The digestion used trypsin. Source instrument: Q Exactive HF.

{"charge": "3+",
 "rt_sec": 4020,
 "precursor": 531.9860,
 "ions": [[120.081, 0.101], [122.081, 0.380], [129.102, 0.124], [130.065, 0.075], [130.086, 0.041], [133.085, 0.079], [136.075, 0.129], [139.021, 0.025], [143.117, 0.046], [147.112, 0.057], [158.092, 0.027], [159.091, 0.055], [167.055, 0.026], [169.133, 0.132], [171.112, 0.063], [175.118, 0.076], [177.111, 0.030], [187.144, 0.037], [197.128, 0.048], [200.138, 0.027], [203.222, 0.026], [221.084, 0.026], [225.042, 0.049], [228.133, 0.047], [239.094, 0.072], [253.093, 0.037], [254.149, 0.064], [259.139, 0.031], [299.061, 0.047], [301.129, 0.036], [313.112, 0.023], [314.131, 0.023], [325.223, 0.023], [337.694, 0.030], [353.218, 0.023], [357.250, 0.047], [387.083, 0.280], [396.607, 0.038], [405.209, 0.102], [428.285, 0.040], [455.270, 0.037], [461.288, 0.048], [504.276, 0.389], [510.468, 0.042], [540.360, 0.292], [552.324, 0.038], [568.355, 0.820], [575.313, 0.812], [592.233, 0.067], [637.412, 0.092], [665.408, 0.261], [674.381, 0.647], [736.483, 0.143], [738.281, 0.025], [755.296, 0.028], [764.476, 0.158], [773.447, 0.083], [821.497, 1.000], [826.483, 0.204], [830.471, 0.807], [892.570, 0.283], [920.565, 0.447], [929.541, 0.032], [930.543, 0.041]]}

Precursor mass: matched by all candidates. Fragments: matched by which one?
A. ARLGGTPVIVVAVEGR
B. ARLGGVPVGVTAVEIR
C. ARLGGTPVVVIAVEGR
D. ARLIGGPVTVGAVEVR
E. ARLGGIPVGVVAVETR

Candidate E. Matches among the b and y ions: 2 for A, 2 for B, 2 for C, 6 for D and 15 for E.

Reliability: high, 99%
Fragment annotation:
* 821.497 = b9
* 568.355 = b6
* 575.313 = y5
* 830.471 = y8
* 674.381 = y6
* 920.565 = b10
* 504.276 = y4
* 540.360 = a6
* 892.570 = a10
* 665.408 = b7
* 764.476 = b8
* 736.483 = a8
* 169.133 = internal PV-CO
* 405.209 = y3
* 637.412 = a7
* 773.447 = y7
* 175.118 = y1
* 254.149 = internal PVG
* 171.112 = internal LG
* 197.128 = internal PV
* 228.133 = internal LGG
* 143.117 = internal LG-CO
* 455.270 = b5
* 929.541 = y9
* 259.139 = y2-NH3
* 337.694 = y6(2+)
* 158.092 = y1-NH3
* 353.218 = internal PVGV